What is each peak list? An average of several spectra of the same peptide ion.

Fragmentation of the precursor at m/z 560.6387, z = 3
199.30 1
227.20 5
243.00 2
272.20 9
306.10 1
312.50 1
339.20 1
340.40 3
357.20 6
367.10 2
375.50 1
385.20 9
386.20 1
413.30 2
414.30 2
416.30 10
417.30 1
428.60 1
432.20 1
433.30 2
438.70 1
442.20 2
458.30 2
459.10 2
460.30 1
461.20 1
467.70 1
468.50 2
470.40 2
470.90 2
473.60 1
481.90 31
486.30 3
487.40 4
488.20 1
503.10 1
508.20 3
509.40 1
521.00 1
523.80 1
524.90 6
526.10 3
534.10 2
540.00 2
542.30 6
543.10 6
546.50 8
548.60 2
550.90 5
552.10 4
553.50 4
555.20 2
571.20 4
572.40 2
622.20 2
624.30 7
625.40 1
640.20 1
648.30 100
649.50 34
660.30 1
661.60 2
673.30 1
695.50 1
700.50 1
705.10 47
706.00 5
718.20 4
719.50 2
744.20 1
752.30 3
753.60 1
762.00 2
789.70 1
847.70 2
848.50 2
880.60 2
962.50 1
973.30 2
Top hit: TGLLWFPLQHAPSGR
ID confidence: 0.99
Modified residues: none; Chemical formula: C79H118N22O19; Intensity explained: 57%; Backbone bonds with an ion: 9 of 14; Protein: Uncharacterized protein PYUK71.03c (SPAPYUK71.03c, Q9UT00)
Marked peaks:
b3: 272.20
b4: 385.20
b4 isotope: 386.20
y4: 416.30
y4 isotope: 417.30
y8²⁺: 433.30
y9²⁺: 481.90
y5: 487.40
y5 isotope: 488.20
b5: 571.20
y6: 624.30
y6 isotope: 625.40
y11²⁺: 648.30
y12²⁺: 705.10
b6: 718.20
y7: 752.30

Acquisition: The biological source of the sample is Schizosaccharomyces pombe. Frag. method: CID. Fragment m/z values are accurate only to about 0.5.